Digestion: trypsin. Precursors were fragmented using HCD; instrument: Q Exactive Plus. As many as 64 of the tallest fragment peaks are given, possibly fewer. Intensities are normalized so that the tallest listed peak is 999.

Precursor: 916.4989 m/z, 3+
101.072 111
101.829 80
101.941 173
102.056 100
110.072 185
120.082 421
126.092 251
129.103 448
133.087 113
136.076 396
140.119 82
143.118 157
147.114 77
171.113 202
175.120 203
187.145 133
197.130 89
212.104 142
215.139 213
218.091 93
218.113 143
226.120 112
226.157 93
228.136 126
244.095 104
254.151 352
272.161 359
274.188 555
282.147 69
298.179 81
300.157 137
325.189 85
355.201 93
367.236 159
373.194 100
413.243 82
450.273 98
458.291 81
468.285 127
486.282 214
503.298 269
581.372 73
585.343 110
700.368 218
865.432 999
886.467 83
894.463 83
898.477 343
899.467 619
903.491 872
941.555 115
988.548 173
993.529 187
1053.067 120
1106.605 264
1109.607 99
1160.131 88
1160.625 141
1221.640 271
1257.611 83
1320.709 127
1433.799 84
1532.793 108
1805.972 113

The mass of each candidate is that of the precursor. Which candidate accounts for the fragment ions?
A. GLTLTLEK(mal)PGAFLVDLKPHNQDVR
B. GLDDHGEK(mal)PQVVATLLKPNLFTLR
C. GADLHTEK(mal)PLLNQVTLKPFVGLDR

A, that is, GLTLTLEK(mal)PGAFLVDLKPHNQDVR.

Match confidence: firm, 99%
Assignments: 175.120: y1+, 274.188: y2+, 865.432: y7+, 993.529: y8+, 1106.605: y9+, 1221.640: y10+, 1320.709: y11+, 1433.799: y12+, 1805.972: y16+, 903.491: y16++, 171.113: b2+, 272.161: b3+, 254.151: b3-H2O+, 367.236: b4-H2O+, 468.285: b5-H2O+, 581.372: b6-H2O+, 143.118: a2+, 187.145: int. LT-CO, 197.130: int. LT-H2O, 215.139: int. LT, 226.120: int. PGA, 226.157: int. KP, 244.095: int. QD, 373.194: int. PGAF, 585.343: int. PGAFLV, 101.072: Imm-Q, 102.056: Imm-E, 110.072: Imm-H, 120.082: Imm-F